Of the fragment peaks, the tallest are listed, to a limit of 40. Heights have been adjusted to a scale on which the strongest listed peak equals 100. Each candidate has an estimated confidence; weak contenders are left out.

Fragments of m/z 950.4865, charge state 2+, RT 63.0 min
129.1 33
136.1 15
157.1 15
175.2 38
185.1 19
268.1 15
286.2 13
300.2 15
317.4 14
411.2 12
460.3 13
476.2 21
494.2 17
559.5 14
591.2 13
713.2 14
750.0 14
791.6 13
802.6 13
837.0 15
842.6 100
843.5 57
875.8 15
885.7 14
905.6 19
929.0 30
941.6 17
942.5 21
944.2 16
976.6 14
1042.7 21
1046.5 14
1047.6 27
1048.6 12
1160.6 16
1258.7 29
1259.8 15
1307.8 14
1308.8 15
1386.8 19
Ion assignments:
y1 175.2
y4 460.3
y5 559.5
y8 842.6
y10 1042.7
y12 1258.7
y14 1386.8
y1-H2O 157.1
y8 13C 843.5
y12 13C 1259.8
Leading candidate: IDPSTGASETVPGEVATLR
Conf.: highly likely
PTMs: none; Calculated monoisotopic mass: 1898.9585 Da; Mass error: -0.0 ppm; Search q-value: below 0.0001; From protein: Uncharacterized protein (MSMEI_2439, I7G066); Residues: 114-132

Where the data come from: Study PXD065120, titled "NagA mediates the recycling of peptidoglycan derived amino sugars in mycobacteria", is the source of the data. The sample originates from Mycolicibacterium smegmatis. Conditions of this sample: material: whole cells; medium: Middlebrook 7H9; time: mid-exponential phase (OD600 0.8); genotype: wild type. enzyme=trypsin. Recorded on Orbitrap Fusion. Fragment m/z values are accurate only to about 0.5.